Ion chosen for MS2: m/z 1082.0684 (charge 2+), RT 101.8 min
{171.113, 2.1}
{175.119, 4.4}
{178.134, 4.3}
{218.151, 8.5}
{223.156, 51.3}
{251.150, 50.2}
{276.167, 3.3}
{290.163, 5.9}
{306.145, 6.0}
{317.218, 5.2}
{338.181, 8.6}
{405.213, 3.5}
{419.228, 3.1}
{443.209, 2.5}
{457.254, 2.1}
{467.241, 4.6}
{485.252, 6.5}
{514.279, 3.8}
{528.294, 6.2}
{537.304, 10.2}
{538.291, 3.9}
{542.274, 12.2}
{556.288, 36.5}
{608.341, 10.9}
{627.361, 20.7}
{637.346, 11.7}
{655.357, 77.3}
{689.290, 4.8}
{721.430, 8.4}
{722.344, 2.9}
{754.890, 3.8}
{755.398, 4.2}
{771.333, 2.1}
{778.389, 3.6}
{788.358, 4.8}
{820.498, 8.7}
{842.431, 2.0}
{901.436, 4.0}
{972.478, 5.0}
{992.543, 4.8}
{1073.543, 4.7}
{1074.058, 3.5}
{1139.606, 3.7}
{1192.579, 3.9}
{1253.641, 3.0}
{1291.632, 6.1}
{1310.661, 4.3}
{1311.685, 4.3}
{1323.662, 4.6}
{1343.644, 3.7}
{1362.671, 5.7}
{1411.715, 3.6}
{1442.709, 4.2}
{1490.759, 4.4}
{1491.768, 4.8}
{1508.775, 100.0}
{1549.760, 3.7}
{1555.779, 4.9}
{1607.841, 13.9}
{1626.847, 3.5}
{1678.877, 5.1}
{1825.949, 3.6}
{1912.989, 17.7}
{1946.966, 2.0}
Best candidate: HISFAVPTGNFGDVLAGYVAK
P(correct): 0.99
Lower-ranked matches: nothing close
Molecular formula: C101H151N25O28
Calculated mass: 2162.1160 Da
Backbone bonds with an ion: 17 of 20
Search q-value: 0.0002
Peaks accounted for: 1508.775 y(15), 655.357 b(6), 223.156 a(2), 251.150 b(2), 556.288 b(5), 627.361 a(6), 1912.989 y(19), 1607.841 y(16), 637.346 b(6)-H2O, 608.341 y(6), 537.304 y(5), 820.498 y(8), 338.181 b(3), 218.151 y(2), 721.430 y(7), 485.252 b(4), 528.294 a(5), 306.145 internal SFA, 317.218 y(3), 1678.877 y(17), 1555.779 b(15), 992.543 y(10), 1491.768 y(15)-NH3, 1073.543 precursor-NH3(2+), 467.241 b(4)-H2O, 1490.759 y(15)-H2O, 1310.661 y(13), 1442.709 b(14), 755.398 y(15)(2+) iso1, 754.890 y(15)(2+), 1139.606 y(11), 1343.644 b(13), 778.389 b(15)(2+), 1825.949 y(18), 1411.715 y(14), 405.213 internal SFAV, 1626.847 b(16), 419.228 internal ISFA, 1253.641 y(12), 171.113 internal AV, 457.254 a(4), 842.431 b(17)(2+)

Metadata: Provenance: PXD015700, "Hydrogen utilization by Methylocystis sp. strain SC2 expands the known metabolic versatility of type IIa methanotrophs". Organism of origin: Methylocystis hydrogenophila. Sample conditions: strain: SC2; material: cells. The sample was digested using trypsin. Instrument for these spectra: Q Exactive.